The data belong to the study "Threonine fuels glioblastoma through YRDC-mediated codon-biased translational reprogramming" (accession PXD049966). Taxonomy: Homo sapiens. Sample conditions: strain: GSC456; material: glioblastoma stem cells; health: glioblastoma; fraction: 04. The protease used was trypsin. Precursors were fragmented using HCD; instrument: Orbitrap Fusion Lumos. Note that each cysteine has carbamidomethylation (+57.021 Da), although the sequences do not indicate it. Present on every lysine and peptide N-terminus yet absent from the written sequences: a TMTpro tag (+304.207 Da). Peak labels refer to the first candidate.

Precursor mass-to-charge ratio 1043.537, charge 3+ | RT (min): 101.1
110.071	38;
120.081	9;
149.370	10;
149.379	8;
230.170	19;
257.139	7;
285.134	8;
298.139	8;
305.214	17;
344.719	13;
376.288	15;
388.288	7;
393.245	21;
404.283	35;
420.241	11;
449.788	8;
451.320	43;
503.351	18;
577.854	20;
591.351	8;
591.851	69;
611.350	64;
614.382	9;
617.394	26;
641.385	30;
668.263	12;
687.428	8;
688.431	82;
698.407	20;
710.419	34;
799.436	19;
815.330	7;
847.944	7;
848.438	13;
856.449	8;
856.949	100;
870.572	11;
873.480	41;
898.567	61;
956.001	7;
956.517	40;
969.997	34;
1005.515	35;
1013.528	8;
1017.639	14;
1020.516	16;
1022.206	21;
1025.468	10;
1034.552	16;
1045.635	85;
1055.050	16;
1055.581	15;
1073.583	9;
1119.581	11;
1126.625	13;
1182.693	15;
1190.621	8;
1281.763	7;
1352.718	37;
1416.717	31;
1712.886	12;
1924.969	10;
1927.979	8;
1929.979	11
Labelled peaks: 856.949 b13(2+) | 1045.635 b7 | 688.431 b4 | 591.851 b8(2+) | 611.350 y2 | 898.567 b6 | 451.320 y1 | 873.480 y4 | 956.517 y5-CH4SO | 110.071 immonium H | 1352.718 y9-CH4SO | 1005.515 b16(2+) | 404.283 b1 | 969.997 b15(2+) | 710.419 y3 | 1416.717 y9 | 641.385 b9(2+) | 617.394 b3 | 1022.206 parent-CH4SO(3+) | 698.407 b10(2+) | 799.436 b12(2+) | 503.351 b2 | 305.214 whole tag | 1055.050 b17(2+) | 1020.516 y5 | 1182.693 b8 | 1055.581 y6-CH4SO | 376.288 a1 | 1017.639 a7 | 1126.625 y7-CH4SO | 848.438 b13-NH3(2+) | 1712.886 b13 | 1119.581 y6 | 870.572 a6 | 120.081 immonium F | 285.134 int(FH) | 1190.621 y7 | 856.449 y4-NH3 | 298.139 int(PEA) | 257.139 int(FH-CO) | 1281.763 b9 | 847.944 b13-H2O(2+)
Peptide: VVNAPIFHVNSDDPEAVM(ox)YVCK
P(correct): 99%
PTMs: oxidation on M18; Molecular formula: C127[13C]14H220N30[15N]4O41S2; Theoretical neutral mass: 3127.5968 Da; Explained intensity: 83%; Backbone bonds with an ion: 18 of 21; Protein's organism: Homo sapiens; Residues the ladder does not order: P5-I6, S11-D12, P14-E15